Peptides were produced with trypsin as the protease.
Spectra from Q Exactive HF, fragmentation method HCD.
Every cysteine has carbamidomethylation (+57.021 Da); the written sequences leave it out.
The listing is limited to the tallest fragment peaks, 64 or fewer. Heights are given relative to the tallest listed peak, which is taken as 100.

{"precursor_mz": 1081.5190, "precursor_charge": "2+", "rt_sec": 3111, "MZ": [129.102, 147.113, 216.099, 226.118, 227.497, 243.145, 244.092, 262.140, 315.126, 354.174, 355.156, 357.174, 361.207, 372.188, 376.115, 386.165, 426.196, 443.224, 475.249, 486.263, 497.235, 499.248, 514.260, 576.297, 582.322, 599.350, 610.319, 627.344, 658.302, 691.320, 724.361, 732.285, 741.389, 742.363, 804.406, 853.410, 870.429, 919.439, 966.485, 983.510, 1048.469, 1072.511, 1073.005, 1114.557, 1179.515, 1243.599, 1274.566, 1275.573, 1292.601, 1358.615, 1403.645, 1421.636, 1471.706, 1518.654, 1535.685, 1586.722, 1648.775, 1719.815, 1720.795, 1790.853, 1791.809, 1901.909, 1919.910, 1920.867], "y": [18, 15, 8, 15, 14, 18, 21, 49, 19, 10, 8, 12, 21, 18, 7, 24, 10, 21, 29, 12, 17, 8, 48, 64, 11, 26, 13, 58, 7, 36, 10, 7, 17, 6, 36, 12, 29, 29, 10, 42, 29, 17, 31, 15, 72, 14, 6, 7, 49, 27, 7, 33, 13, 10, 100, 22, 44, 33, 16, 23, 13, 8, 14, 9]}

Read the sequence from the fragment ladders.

The precursor ion at m/z 1081.5190 carries charge 2+, so its neutral mass is 2161.023 Da.

From the C-terminus, the y series, with water plus one proton (19.018) as its origin:
y1 147.113: +128.095 = K
y2 262.140: +115.027 = D
y3 361.207: +99.067 = V
y4 475.249: +114.042 = N
y5 576.297: +101.048 = T
y6 691.320: +115.023 = D
y7 804.406: +113.086 = L/I
y8 919.439: +115.033 = D
y9 1048.469: +129.030 = E
y10 1179.515: +131.046 = M
y11 1292.601: +113.086 = L/I
y12 1421.636: +129.035 = E
y13 1535.685: +114.049 = N
y14 1648.775: +113.090 = L/I
y15 1719.815: +71.040 = A
y16 1790.853: +71.038 = A
y17 1919.910: +129.057 = E
Difference between MH+ and the last y ion: 242.12 = a gap (could be E + L/I, or K + N, or N + Q, in either order)

b ladder, read from the N-terminal end, beginning with a proton (1.007):
b2 243.145: +242.138 = a gap (could be E + L/I, or K + N, in either order)
b3 372.188: +129.043 = E
b4 443.224: +71.036 = A
b5 514.260: +71.036 = A
b6 627.344: +113.084 = L/I
b7 741.389: +114.045 = N
b8 870.429: +129.040 = E
b9 983.510: +113.081 = L/I
b10 1114.557: +131.047 = M
b11 1243.599: +129.042 = E
b12 1358.615: +115.016 = D
b13 1471.706: +113.091 = L/I
b14 1586.722: +115.016 = D

Sequence with mass gaps: <gap 242.138>EAALNELMEDLDTNVDK. Each L may be isoleucine.

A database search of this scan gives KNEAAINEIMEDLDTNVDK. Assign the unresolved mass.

Gap 242.138 -> KN (242.138)
Its calculated mass is 2161.021 Da, and the precursor gives 2161.023.

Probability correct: 99%
Explained peaks: y1-H2O (129.10); y1 (147.11); int(TN) (216.10); b2-NH3 (226.12); b2 (243.15); int(NE) (244.09); y2 (262.14); int(NEA) (315.13); b3-H2O (354.17); b3-NH3 (355.16); int(INE) (357.17); y3 (361.21); b3 (372.19); int(MED) (376.12); int(NEAA) (386.17); b4-NH3 (426.20); b4 (443.22); y4 (475.25); a5 (486.26); b5-NH3 (497.24); b5 (514.26); y5 (576.30); a6 (599.35); b6-NH3 (610.32); b6 (627.34); y6 (691.32); b7-NH3 (724.36); b7 (741.39); y7 (804.41); b8-NH3 (853.41); b8 (870.43); y8 (919.44); b9-NH3 (966.49); b9 (983.51); y9 (1048.47); p-H2O++ (1072.51); p-NH3++ (1073.01); b10 (1114.56); y10 (1179.52); b11 (1243.60); y11-NH3 (1275.57); y11 (1292.60); b12 (1358.62); y12-H2O (1403.65); y12 (1421.64); b13 (1471.71); y13-NH3 (1518.65); y13 (1535.69); b14 (1586.72); y14 (1648.78); y15 (1719.82); y16 (1790.85); y17 (1919.91)